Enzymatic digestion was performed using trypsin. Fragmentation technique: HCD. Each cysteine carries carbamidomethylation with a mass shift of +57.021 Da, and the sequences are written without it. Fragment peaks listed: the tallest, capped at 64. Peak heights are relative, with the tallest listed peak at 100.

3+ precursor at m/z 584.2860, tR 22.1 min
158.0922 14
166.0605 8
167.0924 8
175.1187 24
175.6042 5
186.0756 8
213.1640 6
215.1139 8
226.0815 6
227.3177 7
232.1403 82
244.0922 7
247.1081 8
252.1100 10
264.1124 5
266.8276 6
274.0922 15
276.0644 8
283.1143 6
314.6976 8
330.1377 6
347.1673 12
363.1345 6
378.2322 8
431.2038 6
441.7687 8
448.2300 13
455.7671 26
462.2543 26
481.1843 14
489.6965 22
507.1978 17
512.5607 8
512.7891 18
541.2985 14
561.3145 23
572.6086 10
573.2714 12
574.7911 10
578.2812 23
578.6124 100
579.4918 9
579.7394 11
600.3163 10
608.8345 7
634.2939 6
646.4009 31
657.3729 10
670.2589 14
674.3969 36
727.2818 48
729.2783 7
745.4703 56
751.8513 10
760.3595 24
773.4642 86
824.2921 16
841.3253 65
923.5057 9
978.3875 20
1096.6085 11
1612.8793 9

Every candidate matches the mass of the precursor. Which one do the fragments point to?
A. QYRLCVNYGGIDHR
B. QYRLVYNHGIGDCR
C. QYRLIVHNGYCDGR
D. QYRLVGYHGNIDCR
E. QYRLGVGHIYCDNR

C. Matched b and y ions stand at 3 for A, 4 for B, 17 for C, 3 for D and 5 for E.

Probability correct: 99%
Identified fragments:
175.1187	y_1
232.1403	y_2
347.1673	y_3
507.1978	y_4
670.2589	y_5
727.2818	y_6
841.3253	y_7
978.3875	y_8
489.6965	y_8^2+
448.2300	b_3
561.3145	b_4
674.3969	b_5
773.4642	b_6
455.7671	b_7^2+
512.7891	b_8^2+
541.2985	b_9^2+
760.3595	b_12^2+
158.0922	y_1-NH3
215.1139	y_2-NH3
330.1377	y_3-NH3
824.2921	y_7-NH3
481.1843	y_8-NH3^2+
431.2038	b_3-NH3
657.3729	b_5-NH3
378.2322	b_6-H2O^2+
751.8513	b_12-NH3^2+
646.4009	a_5
745.4703	a_6
578.2812	prec-H2O^3+
578.6124	prec-NH3^3+
252.1100	internal HN
276.0644	internal CD